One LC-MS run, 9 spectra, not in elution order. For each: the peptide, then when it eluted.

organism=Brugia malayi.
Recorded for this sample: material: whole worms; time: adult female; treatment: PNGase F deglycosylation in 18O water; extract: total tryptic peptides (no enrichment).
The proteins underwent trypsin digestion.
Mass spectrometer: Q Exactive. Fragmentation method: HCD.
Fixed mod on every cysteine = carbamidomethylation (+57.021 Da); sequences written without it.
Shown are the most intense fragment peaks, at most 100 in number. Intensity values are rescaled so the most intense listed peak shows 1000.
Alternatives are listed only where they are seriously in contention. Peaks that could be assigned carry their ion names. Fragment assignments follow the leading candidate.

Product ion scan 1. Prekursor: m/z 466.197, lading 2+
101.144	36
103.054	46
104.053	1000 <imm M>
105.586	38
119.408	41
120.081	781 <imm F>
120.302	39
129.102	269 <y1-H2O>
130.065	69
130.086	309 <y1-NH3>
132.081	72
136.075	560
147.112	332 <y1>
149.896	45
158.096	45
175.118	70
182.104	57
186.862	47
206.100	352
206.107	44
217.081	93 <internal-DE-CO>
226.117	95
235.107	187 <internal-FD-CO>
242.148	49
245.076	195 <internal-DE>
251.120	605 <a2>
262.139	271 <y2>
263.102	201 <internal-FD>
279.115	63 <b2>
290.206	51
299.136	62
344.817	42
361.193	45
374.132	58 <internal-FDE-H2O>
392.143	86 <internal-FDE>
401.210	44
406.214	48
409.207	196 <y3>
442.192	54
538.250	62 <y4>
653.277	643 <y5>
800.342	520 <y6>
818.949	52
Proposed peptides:
1. MFDEFDK - 99%
Elution time: 56.8 minutes

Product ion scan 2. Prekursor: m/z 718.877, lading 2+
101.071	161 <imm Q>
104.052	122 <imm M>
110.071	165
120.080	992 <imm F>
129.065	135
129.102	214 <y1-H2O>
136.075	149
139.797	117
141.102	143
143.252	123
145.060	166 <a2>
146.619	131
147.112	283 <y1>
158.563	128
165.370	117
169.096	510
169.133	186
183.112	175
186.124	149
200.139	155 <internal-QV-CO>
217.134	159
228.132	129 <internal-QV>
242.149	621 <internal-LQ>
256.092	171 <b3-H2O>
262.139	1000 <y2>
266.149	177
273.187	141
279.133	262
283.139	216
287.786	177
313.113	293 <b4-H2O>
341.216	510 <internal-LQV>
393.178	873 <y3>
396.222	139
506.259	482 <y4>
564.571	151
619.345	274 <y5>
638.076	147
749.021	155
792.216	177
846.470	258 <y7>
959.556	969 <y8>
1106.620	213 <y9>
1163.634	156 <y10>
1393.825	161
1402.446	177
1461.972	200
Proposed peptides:
1. DGTGFLQVLLMDK - 99%
Elution time: 120.8 minutes

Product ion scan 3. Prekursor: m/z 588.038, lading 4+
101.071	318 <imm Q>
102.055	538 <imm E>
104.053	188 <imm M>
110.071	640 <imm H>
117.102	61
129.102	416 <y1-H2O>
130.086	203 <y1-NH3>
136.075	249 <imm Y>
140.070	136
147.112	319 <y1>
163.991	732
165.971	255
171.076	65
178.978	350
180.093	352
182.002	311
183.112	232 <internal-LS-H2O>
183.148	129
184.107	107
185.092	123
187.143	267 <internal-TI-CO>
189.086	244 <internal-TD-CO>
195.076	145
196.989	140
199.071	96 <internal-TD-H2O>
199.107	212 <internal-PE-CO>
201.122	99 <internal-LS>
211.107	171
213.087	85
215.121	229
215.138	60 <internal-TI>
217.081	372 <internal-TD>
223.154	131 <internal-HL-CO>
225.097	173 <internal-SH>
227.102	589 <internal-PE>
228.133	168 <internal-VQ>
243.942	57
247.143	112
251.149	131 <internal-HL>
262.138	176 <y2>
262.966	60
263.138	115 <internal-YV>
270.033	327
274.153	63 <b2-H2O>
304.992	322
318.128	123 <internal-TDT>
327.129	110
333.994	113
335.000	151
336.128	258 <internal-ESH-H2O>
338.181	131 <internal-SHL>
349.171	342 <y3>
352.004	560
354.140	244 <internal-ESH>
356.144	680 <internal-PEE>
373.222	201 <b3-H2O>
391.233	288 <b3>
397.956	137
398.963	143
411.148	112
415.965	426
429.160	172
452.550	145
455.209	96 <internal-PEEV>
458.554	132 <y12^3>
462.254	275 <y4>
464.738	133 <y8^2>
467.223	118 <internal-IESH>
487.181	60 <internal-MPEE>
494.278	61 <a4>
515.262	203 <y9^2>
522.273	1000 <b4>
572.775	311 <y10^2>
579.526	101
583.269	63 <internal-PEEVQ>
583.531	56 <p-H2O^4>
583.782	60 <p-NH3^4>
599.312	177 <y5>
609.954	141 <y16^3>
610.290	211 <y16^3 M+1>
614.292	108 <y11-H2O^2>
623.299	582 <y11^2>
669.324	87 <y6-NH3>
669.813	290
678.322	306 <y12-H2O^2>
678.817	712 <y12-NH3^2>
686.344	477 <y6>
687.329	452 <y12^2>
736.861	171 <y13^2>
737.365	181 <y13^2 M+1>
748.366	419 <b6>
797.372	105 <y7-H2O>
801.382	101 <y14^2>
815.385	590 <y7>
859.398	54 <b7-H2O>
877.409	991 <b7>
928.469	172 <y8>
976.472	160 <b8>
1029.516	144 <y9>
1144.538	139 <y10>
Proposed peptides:
1. KYVMPEEVQTDTIESHLSDK - 99%
Elution time: 64.1 minutes

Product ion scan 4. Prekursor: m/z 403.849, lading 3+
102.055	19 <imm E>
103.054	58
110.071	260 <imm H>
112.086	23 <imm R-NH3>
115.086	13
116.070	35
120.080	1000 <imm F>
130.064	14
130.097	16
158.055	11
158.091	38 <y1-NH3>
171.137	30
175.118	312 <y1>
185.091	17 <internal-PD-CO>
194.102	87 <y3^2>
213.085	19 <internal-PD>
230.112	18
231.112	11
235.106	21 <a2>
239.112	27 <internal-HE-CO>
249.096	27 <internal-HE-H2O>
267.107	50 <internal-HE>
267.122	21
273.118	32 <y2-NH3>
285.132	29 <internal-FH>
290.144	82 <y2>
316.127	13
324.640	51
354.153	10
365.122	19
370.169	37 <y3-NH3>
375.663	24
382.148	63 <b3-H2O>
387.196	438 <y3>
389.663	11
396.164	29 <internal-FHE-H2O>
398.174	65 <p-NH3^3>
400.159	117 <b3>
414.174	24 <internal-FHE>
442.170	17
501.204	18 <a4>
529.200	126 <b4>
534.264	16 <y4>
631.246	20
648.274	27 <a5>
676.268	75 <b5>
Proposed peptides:
1. DFHEFFPDR - 99%
Elution time: 69.9 minutes

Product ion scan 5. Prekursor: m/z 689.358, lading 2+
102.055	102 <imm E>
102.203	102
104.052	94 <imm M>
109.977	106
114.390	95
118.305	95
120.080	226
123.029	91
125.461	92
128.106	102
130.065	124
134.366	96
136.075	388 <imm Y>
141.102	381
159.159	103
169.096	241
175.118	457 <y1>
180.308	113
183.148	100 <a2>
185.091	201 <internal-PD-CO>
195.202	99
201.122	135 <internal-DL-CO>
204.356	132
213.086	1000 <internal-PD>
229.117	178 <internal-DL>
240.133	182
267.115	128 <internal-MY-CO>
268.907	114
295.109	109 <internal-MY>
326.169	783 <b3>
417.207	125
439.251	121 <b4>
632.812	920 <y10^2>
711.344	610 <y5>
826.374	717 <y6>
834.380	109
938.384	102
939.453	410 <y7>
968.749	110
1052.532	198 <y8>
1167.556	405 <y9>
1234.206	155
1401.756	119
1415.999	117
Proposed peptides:
1. IPDLLDMYIER - 99%
Elution time: 107.4 minutes

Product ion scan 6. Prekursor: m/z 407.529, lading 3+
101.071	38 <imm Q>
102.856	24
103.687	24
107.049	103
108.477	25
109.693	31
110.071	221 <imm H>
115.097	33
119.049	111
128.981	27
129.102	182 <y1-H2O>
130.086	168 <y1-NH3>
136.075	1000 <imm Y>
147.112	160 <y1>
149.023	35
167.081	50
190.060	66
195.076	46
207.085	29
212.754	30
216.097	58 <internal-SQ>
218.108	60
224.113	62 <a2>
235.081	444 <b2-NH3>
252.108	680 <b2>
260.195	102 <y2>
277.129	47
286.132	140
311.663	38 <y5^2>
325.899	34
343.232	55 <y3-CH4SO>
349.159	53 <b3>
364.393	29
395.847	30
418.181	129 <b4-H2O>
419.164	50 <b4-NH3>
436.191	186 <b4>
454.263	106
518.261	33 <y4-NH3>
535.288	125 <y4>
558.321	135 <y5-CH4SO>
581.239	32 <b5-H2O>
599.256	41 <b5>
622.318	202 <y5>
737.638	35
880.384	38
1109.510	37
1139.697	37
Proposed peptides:
1. NHPSYSQM[Oxidation]IK - 99%
Elution time: 23.1 minutes

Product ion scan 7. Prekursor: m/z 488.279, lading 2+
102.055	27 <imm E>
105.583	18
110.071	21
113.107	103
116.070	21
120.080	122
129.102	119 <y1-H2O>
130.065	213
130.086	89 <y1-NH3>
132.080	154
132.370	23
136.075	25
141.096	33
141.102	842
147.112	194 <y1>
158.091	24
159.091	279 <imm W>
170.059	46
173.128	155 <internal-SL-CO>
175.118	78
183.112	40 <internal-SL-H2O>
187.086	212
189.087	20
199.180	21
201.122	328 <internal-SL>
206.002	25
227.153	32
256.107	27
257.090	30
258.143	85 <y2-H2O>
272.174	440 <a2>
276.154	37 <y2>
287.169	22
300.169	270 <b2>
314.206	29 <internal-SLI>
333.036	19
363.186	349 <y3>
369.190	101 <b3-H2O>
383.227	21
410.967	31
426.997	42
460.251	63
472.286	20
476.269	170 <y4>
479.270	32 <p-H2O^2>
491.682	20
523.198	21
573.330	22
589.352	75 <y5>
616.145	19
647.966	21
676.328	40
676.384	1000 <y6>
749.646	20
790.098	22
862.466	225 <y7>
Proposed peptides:
1. LWSLISEK - 99%
Elution time: 73.4 minutes

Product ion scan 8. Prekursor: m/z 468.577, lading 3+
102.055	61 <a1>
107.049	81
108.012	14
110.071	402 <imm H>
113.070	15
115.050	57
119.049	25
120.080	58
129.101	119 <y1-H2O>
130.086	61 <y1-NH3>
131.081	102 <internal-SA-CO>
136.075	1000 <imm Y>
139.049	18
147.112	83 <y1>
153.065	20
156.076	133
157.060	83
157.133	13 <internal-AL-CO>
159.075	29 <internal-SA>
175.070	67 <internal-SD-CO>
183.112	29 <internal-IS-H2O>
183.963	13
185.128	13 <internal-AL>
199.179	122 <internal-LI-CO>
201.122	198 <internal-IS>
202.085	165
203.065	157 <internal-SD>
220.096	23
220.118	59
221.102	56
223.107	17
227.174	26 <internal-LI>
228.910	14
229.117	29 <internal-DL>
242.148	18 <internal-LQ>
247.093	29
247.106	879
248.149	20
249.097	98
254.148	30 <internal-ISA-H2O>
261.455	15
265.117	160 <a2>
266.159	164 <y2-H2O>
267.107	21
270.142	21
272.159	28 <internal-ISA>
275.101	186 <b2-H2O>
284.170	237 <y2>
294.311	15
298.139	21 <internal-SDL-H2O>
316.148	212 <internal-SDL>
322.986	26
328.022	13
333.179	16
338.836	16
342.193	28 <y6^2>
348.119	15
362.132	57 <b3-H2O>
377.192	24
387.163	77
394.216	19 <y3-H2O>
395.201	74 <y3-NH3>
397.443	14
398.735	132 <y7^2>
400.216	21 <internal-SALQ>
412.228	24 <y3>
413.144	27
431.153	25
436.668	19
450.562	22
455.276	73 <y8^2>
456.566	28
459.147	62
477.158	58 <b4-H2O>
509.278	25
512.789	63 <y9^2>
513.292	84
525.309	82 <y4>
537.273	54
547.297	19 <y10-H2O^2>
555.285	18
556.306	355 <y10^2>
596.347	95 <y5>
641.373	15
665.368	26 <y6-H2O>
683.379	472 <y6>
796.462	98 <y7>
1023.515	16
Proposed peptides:
1. EYSDLISALQHK - 99%
Elution time: 71.2 minutes

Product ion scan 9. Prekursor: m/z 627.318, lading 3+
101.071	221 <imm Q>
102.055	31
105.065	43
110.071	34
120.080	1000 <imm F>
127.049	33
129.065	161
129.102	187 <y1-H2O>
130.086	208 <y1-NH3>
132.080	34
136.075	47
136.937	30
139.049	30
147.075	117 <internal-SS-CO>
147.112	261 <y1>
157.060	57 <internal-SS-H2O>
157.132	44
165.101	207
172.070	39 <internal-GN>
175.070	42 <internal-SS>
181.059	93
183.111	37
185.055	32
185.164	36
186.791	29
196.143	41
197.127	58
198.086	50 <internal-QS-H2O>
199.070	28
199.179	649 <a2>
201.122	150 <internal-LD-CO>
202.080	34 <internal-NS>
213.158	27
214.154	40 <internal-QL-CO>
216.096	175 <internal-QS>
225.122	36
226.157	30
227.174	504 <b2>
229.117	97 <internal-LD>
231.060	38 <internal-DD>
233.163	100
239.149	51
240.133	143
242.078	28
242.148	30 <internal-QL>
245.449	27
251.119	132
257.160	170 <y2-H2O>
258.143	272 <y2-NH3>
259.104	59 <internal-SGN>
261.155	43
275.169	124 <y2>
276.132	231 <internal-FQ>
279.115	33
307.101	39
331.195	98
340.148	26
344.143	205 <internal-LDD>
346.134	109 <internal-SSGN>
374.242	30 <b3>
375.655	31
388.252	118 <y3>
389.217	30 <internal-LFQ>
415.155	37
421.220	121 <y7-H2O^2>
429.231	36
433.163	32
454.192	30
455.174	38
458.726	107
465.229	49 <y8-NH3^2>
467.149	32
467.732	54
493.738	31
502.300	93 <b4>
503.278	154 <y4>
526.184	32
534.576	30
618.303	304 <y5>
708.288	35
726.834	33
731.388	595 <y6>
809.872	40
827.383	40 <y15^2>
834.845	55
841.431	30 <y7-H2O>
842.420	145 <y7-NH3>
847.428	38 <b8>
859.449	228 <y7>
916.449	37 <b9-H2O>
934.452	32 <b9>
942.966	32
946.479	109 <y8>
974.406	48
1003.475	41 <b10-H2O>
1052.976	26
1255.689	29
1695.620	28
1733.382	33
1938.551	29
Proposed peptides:
1. ILFQSSGNSSQLDDIQK - 99%
Elution time: 68.7 minutes